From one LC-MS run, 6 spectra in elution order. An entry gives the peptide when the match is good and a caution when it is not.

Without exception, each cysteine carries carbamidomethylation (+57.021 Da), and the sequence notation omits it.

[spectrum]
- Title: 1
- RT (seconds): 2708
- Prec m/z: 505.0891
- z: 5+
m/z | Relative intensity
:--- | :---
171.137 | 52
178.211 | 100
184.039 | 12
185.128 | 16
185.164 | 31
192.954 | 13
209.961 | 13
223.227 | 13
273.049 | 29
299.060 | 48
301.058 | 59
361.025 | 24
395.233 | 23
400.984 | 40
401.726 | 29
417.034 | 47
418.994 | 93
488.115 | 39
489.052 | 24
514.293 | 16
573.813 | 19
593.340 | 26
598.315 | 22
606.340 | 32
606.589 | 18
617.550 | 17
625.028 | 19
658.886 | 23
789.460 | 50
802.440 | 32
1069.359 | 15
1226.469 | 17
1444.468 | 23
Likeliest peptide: VIEHAVADLEKITGQKPVVTFAR (prob. 60%)
Ion assignments: y(7) at 789.460, a(2) at 185.164, y(5) at 593.340, y(12)^2 at 658.886, y(7)^2 at 395.233

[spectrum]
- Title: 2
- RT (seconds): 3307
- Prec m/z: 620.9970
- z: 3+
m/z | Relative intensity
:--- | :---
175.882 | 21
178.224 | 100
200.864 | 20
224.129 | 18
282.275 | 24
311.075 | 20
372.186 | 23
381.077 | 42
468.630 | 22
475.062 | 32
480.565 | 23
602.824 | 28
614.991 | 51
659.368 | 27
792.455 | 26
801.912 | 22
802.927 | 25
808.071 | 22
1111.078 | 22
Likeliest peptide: QQVGMIFQHFNLLASK (prob. 90%)
Ion assignments: prec-18^3 at 614.991, y(10)^2 at 602.824, y(11)^2 at 659.368, y(7) at 792.455, y(14)^2 at 802.927

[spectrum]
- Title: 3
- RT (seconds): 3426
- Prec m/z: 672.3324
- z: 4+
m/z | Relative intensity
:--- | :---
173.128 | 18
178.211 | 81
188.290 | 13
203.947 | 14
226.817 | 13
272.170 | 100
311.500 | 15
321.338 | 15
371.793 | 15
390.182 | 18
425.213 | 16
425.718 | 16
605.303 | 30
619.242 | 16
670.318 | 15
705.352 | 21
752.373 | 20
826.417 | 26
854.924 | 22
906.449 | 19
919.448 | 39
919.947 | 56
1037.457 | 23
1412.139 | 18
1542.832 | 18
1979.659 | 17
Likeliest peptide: RPTAQLLMTMHELEGEPFFADPR (prob. 90%)
Ion assignments: y(2) at 272.170, b(16)^2 isotope at 919.947, b(16)^2 at 919.448, y(5) at 605.303, b(14)^2 at 826.417, b(15)^2 at 854.924, b(12)^2 at 705.352, y(6) at 752.373, y(7)^2 isotope at 425.718, y(7)^2 at 425.213

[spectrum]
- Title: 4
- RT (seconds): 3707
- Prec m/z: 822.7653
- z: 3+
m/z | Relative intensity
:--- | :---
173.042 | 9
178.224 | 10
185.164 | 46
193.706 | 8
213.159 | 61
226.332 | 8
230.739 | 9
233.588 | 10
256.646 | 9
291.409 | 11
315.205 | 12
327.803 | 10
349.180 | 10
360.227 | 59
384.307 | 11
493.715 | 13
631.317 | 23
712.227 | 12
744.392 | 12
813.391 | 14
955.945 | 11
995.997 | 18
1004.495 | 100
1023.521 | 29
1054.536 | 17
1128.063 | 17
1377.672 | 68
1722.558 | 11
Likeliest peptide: VIFVPFSNGKPAGEPIDFATGFR (prob. 90%)
Ion assignments: y(19)^2 at 1004.495, y(13) at 1377.672, b(2) at 213.159, b(3) at 360.227, a(2) at 185.164, y(9) at 1023.521, internal PFSNGK at 631.317, y(7) at 813.391

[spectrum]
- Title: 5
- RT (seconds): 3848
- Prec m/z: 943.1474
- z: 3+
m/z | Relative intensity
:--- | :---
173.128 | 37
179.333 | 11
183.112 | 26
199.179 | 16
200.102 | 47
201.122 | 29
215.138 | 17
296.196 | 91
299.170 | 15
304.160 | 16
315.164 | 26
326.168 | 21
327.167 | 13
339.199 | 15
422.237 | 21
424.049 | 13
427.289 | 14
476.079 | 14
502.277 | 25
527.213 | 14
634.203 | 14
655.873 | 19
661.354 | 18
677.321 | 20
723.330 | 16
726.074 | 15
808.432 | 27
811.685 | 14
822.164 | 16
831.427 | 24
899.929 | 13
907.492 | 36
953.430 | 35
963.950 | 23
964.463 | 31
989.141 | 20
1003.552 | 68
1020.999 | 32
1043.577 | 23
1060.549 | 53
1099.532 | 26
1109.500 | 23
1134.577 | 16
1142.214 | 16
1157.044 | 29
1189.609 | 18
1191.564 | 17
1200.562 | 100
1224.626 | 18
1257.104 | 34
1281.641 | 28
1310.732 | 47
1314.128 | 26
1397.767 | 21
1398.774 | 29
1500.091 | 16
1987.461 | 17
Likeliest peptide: SINIDGPPLQAAFNAEGEPTQAALGFAK (prob. 90%)
Ion assignments: y(10) at 1003.552, a(2) at 173.128, b(9) at 907.492, b(2) at 201.122, y(3)^2 at 183.112, b(3) at 315.164, y(10)^2 at 502.277, y(4) at 422.237, y(12) at 1189.609, y(24)-18^2 at 1191.564, y(23)-17^2 at 1134.577, y(7)^2 at 339.199, internal PTQ at 327.167

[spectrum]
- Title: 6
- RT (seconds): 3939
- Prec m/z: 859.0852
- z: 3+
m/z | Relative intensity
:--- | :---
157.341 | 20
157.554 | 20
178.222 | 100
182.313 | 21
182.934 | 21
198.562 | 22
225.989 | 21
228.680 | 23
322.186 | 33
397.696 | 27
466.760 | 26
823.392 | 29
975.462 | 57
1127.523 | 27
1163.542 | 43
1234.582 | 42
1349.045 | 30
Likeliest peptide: ENLNIQAESQTLASTTFQNYFR (prob. 60%)
Ion assignments: y(7) at 975.462, y(9) at 1163.542, y(10) at 1234.582, y(2) at 322.186, y(14)-18^2 at 823.392, b(10) at 1127.523

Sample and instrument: The peptides come from proteins digested with trypsin. Measured on Orbitrap Fusion Lumos (HCD).